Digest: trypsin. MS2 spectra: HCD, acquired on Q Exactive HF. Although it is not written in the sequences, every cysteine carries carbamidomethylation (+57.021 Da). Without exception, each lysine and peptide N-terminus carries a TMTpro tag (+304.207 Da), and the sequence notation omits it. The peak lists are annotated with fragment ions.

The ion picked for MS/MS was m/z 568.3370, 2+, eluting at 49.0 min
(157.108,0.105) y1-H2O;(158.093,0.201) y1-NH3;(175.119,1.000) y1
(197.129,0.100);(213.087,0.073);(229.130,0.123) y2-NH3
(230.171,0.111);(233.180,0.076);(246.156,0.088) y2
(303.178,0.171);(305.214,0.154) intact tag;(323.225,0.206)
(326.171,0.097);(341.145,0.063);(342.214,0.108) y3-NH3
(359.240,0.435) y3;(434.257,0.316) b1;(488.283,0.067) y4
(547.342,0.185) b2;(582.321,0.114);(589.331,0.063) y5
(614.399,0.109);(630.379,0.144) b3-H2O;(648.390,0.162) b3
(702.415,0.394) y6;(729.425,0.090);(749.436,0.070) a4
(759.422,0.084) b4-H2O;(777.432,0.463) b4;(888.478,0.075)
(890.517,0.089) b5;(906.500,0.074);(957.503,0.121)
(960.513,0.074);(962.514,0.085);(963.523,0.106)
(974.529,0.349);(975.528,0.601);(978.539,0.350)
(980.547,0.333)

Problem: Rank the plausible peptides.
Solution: ELTELAR
ID confidence: 0.99

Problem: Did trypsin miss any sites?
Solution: Count: 0.